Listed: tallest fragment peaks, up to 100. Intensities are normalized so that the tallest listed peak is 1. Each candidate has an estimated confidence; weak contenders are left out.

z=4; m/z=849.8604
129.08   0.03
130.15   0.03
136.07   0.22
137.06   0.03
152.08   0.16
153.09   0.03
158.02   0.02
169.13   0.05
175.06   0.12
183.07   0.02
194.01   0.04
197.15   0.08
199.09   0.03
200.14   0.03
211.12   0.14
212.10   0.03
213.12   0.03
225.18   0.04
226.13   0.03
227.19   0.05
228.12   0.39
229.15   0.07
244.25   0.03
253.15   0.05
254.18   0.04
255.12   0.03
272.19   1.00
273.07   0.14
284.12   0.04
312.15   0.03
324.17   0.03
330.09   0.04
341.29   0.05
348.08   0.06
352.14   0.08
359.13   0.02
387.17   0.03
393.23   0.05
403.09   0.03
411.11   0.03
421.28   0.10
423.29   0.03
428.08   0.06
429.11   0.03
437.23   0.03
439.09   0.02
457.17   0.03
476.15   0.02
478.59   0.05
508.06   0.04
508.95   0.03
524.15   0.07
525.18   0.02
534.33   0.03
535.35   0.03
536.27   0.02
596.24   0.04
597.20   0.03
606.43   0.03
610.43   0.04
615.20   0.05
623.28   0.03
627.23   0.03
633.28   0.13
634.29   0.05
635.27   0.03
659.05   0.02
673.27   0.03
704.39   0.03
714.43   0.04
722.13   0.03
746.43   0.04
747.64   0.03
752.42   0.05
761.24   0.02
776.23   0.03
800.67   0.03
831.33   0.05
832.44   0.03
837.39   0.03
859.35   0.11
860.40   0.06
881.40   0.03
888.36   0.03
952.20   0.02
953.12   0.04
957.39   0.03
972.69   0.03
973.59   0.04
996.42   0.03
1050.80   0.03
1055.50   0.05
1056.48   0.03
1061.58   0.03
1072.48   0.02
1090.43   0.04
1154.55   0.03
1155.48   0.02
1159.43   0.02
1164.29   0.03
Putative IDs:
#1 VQIPVSHPDPEPVS[Phospho]DNEDDSYDEEVHDPR | 0.75
#2 VQIPVSHPDPEPVSDNEDDS[Phospho]YDEEVHDPR | 0.20
Taxon: Mus musculus
Peak labels for the leading candidate: 136.07 immonium Y | 175.06 y1+ | 200.14 a2+ | 211.12 b2-NH3+ | 228.12 b2+ | 272.19 y2+ | 324.17 b3-NH3+ | 341.29 b3+ | 387.17 y3+ | 421.28 b4-NH3+ | 524.15 y4+ | 525.18 y4+ M+1 | 623.28 y5+ | 752.42 y6+ | 881.40 y7+ | 973.59 b9+ | 996.42 y8+ | 1159.43 y9+

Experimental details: Sample source (organism): Mus musculus. Instrument: Orbitrap Fusion Lumos. Fragment masses are of low resolution, good to about 0.5 m/z.